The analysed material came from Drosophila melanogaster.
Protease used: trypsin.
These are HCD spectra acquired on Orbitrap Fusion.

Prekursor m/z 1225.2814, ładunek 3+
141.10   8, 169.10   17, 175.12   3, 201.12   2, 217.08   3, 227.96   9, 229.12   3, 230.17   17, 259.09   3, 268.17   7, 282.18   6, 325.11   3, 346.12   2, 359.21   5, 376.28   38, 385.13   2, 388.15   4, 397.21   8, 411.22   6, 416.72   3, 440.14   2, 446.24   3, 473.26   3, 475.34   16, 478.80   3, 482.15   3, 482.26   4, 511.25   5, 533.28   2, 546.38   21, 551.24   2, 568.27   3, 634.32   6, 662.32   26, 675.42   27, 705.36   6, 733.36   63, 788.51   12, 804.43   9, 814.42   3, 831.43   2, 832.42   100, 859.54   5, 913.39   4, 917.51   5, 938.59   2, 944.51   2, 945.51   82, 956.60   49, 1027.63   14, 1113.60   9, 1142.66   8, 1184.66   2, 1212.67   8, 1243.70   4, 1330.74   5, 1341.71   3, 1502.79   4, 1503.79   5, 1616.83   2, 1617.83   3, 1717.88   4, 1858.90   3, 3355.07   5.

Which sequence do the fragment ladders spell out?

The precursor's neutral mass is 3672.822 Da, given m/z 1225.2814 and charge 3+.

y ladder from the C-terminus, baseline water + proton = 19.018:
y1 376.28: +357.26 = K(+229.16)
y2 475.34: +99.06 = V
y3 546.38: +71.04 = A
y4 675.42: +129.04 = E
y5 788.51: +113.09 = L/I
y6 859.54: +71.03 = A
y7 956.60: +97.06 = P
y8 1027.63: +71.03 = A
y9 1142.66: +115.03 = D
y10 1243.70: +101.04 = T
y11 1330.74: +87.04 = S
y13 1502.79: +172.05 = a gap that may be D + G (this step gives no order)
y14 1616.83: +114.04 = N
y15 1717.88: +101.05 = T
The last y ion falls 1955.95 short of MH+, which corresponds to a gap that this step does not resolve

b ions, from the N-terminus, starting at a proton (1.007):
b1 359.21: +358.20 = E with the terminal +229.16
b2 446.24: +87.03 = S
b3 533.28: +87.04 = S
b4 662.32: +129.04 = E
b5 733.36: +71.04 = A
b6 832.42: +99.06 = V
b7 945.51: +113.09 = L/I
b9 1113.60: +168.09 = a gap that may be A + P (this step gives no order)
b10 1212.67: +99.07 = V
b11 1341.71: +129.04 = E

Across the two ladders, b 1341.71 to the complement of y 1717.88: 615.25 = a gap that this step does not resolve

Together the steps give [TMT6plex]-ESSEAVL{168.09}VE{615.25}TN{172.05}STDAPALEAVK[TMT6plex], with each open stretch written as its mass. I and L are not distinguished.

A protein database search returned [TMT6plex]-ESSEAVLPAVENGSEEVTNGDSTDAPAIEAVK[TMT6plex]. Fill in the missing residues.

168.09 = PA (calculated 168.090)
615.25 = NGSEEV (calculated 615.250)
172.05 = GD (calculated 172.048)
Total: 3672.826 Da calculated, 3672.822 Da from the precursor.

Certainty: 0.99
Labelled peaks: 141.10 is PA-CO internal, 169.10 is PA internal, 201.12 is VT internal, 217.08 is SE internal, 229.12 is VE internal, 230.17 is cleaved tag, 259.09 is EE internal, 268.17 is PAV internal, 282.18 is LPA internal, 346.12 is SEE internal, 359.21 is b1, 376.28 is y1, 388.15 is ENGS internal, 397.21 is PAVE internal, 411.22 is PAIE internal, 446.24 is b2, 475.34 is y2, 478.80 is y7++, 482.26 is PAIEA internal, 511.25 is PAVEN internal, 533.28 is b3, 546.38 is y3, 568.27 is PAVENG internal, 634.32 is a4, 662.32 is b4, 675.42 is y4, 705.36 is a5, 733.36 is b5, 788.51 is y5, 804.43 is a6, 814.42 is b6-H2O, 832.42 is b6, 859.54 is y6, 917.51 is a7, 938.59 is y7-H2O, 945.51 is b7, 956.60 is y7, 1027.63 is y8, 1113.60 is b9, 1142.66 is y9, 1184.66 is a10, 1212.67 is b10, 1243.70 is y10, 1330.74 is y11, 1341.71 is b11, 1502.79 is y13, 1503.79 is y13 isotope, 1616.83 is y14, 1617.83 is y14 isotope, 1717.88 is y15